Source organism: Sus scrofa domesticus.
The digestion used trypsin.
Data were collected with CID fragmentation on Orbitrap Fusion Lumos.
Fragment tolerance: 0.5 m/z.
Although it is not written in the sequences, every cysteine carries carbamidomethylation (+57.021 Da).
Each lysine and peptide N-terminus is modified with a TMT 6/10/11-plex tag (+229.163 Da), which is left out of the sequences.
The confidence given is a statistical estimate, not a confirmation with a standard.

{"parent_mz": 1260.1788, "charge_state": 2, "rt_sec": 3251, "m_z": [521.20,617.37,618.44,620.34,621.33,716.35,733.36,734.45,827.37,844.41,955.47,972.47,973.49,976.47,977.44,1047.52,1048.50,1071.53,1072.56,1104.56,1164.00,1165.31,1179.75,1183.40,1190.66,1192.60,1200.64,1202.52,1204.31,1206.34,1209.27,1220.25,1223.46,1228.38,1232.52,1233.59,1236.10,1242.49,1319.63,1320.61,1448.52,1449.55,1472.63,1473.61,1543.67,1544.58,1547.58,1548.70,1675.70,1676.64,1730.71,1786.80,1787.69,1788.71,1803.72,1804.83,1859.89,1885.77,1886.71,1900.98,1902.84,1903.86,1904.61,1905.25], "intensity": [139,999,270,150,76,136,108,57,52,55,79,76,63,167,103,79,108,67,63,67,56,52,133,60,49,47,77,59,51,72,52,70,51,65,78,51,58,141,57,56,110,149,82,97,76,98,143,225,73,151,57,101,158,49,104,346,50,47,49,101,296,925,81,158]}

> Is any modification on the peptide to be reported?
No modifications to list.

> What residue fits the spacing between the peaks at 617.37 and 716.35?
With a residue mass of 99.07, valine (V) matches the gap of 98.98.

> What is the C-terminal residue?
Lysine, written K.

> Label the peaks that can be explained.
617.37 -> y4 | 716.35 -> y5 | 844.41 -> y6 | 972.47 -> y7 | 1071.53 -> y8 | 1200.64 -> y9 | 1472.63 -> y12 | 1543.67 -> y13 | 1786.80 -> y16 | 521.20 -> b3 | 620.34 -> b4 | 733.36 -> b5 | 976.47 -> b8 | 1047.52 -> b9 | 1104.56 -> b10 | 1319.63 -> b12 | 1448.52 -> b13 | 1547.58 -> b14 | 1675.70 -> b15 | 1803.72 -> b16 | 1902.84 -> b17 | 827.37 -> y6-NH3 | 955.47 -> y7-NH3 | 1885.77 -> b17-NH3 | 618.44 -> y4 13C | 621.33 -> b4 13C | 734.45 -> b5 13C | 977.44 -> b8 13C | 1320.61 -> b12 13C | 1886.71 -> b17-NH3 13C

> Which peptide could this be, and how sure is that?
1. GYAVLGGEAGSQEVQQVPGSK | confident, 99%

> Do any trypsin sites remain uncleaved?
Missed cleavages: none.

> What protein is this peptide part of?
Fatty acid synthase (A0A4X1U8L3), residues 469 to 489 (other genes whose proteins hold it: 8).

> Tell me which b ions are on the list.
b3, b4, b5, b8, b9, b10, b12, b13, b14, b15, b16 and b17.

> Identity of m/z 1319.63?
What appears at m/z 1319.63 is b12, namely the first 12 residues (GYAVLGGEAGSQ), charge 1+.